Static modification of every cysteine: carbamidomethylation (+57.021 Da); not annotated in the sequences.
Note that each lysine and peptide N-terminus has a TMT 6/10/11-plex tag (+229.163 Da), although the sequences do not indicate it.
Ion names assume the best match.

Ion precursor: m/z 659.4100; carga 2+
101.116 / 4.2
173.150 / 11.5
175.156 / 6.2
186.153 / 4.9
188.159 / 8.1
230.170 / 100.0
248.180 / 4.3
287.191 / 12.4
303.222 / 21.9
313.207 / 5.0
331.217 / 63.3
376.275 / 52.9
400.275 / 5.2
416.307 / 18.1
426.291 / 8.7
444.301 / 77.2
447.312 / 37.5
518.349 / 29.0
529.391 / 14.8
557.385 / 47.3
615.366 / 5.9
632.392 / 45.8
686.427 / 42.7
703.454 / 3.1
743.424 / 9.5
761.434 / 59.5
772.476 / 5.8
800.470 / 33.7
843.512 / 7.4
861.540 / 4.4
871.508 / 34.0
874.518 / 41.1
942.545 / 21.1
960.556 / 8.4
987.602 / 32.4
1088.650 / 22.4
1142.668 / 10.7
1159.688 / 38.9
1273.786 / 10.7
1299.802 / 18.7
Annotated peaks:
y_1 +K 376.275
y_2 +A 447.312
y_3 +A 518.349
y_4 +N 632.392
y_5 +E 761.434
y_6 +I 874.518
y_7 +L 987.602
b_1 +T 331.217
b_2 +L 444.301
b_3 +I 557.385
b_4 +E 686.427
b_5 +N 800.470
b_6 +A 871.508
b_7 +A 942.545
y_4-NH3 615.366
y_5-H2O 743.424
b_2-H2O 426.291
a_1 303.222
a_2 416.307
a_3 529.391
a_5 772.476
a_6 843.512
cleaved tag 230.170
ID: TLIENAAK (0.99)
PTMs: only the fixed ones | Monoisotopic mass: 1316.8069 Da | Precursor error: -1.1 ppm | Explained intensity: 82% | Cleavages seen: 7 of 7 | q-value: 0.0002 | Source protein: UDP-N-acetylglucosamine 1-carboxyvinyltransferase 1 (murA1, Q931H5) | Protein positions: 184-191 | Organism: Staphylococcus aureus | Order taken from the database: none

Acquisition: The sample is from Staphylococcus aureus. Proteins were proteolysed with trypsin. The peptides were measured on Q Exactive.